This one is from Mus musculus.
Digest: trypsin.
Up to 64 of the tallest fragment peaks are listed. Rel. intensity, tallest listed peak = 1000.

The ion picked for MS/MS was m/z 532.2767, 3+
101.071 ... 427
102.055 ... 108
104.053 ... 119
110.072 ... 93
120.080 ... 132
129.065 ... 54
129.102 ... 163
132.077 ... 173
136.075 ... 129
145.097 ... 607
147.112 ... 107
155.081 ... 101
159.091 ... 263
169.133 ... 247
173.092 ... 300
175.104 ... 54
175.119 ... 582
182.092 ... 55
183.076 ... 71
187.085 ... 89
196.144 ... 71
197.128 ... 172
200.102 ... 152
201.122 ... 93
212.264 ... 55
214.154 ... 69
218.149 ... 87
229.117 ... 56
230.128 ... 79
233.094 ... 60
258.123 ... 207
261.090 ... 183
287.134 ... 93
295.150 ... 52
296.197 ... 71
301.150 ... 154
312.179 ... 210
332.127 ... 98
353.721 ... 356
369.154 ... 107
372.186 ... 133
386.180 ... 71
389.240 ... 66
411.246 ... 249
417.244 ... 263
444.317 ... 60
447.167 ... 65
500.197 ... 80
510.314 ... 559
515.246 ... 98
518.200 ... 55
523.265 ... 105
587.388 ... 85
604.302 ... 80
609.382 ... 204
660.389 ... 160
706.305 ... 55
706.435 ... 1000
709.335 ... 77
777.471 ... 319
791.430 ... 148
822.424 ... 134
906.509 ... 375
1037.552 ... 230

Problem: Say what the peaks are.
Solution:
y1: 175.119
y2: 312.179
y3: 411.246
y4: 510.314
y5: 609.382
y6: 706.435
y6²⁺: 353.721
y7: 777.471
y7²⁺: 389.240
y8: 906.509
y9: 1037.552
b2: 173.092
b3: 301.150
b4: 372.186
y2-NH3: 295.150
b2-H2O: 155.081
a2: 145.097
internal-PV-CO: 169.133
internal-PV: 197.128
internal-AQ: 200.102
internal-AW-CO: 230.128
internal-ME-CO: 233.094
internal-AW: 258.123
internal-ME: 261.090
internal-PVV: 296.197
internal-MEA: 332.127
internal-QAW: 386.180
internal-WME: 447.167
immonium Q: 101.071
immonium E: 102.055
immonium M: 104.053
immonium H: 110.072
immonium W: 159.091

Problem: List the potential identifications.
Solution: TAQAWMEAPVVVHR - 0.99

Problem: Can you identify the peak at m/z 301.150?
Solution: The ion observed at m/z 301.150 is b3. It represents the first 3 residues (TAQ), charge 1+.

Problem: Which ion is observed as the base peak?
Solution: m/z: 706.435 | Ion: y6 | Description: the last 6 residues (PVVVHR), charge 1+

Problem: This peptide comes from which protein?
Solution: Barttin (Bsnd, Q8VIM4), residues 147 to 160.